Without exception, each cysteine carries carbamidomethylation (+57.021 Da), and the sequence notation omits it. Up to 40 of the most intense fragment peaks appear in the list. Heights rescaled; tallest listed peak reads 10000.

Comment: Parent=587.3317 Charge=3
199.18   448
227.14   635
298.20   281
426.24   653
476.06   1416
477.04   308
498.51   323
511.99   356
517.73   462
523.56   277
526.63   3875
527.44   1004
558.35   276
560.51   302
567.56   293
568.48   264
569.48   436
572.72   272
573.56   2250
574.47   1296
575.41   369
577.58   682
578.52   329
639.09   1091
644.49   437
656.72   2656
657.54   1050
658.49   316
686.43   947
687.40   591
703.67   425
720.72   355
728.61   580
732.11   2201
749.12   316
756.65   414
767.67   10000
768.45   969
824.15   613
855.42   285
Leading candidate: LLAGELEPLHGEIGLAK - 0.50; else LLAGELEPIHGEIGLAK - 0.50
I/L variants: identical fragment masses.
Assigned peaks for the leading candidate: 517.73 = y10^2; 639.09 = y12^2; 732.11 = y14^2; 767.67 = y15^2; 227.14 = b2; 298.20 = b3; 573.56 = y11-H2O^2; 199.18 = a2

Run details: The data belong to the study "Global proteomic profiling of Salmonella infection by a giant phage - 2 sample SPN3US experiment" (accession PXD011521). Protease: trypsin. The mass spectrometer was LTQ Orbitrap Velos. Expect fragment mass errors of up to 0.5 m/z.